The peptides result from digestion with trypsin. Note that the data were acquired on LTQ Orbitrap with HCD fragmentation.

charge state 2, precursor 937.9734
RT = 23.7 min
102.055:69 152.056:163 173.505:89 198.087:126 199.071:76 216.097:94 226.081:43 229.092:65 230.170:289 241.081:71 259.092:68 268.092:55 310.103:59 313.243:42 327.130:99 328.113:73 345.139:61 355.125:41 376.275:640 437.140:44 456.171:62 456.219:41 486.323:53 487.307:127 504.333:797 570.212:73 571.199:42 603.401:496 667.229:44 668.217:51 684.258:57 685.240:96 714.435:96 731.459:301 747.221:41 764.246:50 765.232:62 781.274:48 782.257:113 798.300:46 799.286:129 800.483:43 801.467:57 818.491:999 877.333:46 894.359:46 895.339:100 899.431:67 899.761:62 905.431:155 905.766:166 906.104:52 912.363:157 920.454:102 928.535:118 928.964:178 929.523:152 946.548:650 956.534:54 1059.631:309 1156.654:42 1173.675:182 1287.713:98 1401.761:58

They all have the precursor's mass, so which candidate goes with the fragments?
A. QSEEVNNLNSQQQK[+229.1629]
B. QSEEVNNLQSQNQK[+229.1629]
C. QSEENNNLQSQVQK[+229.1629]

Selected: C, QSEENNNLQSQVQK[+229.1629]. Ion types: b and y; matched: 5 for A, 5 for B and 12 for C.

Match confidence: 0.99
Fragment assignments: imm E = 102.055; b2-H2O = 198.087; b2-NH3 = 199.071; b2 = 216.097; NN internal = 229.092; tag ion = 230.170; EE-H2O internal = 241.081; EE internal = 259.092; b3-H2O = 327.130; b3-NH3 = 328.113; b3 = 345.139; y1 = 376.275; b4-H2O = 456.171; NNNL internal = 456.219; y2-H2O = 486.323; y2-NH3 = 487.307; y2 = 504.333; b5-H2O = 570.212; b5-NH3 = 571.199; y3 = 603.401; b6-H2O = 684.258; b6-NH3 = 685.240; y4-NH3 = 714.435; y4 = 731.459; b7-H2O = 798.300; b7-NH3 = 799.286; y5-H2O = 800.483; y5-NH3 = 801.467; y5 = 818.491; b8-NH3 = 912.363; y6-H2O = 928.535; precursor-H2O²⁺ = 928.964; y6-NH3 = 929.523; y6 = 946.548; y7 = 1059.631; y8-NH3 = 1156.654; y8 = 1173.675; y9 = 1287.713; y10 = 1401.761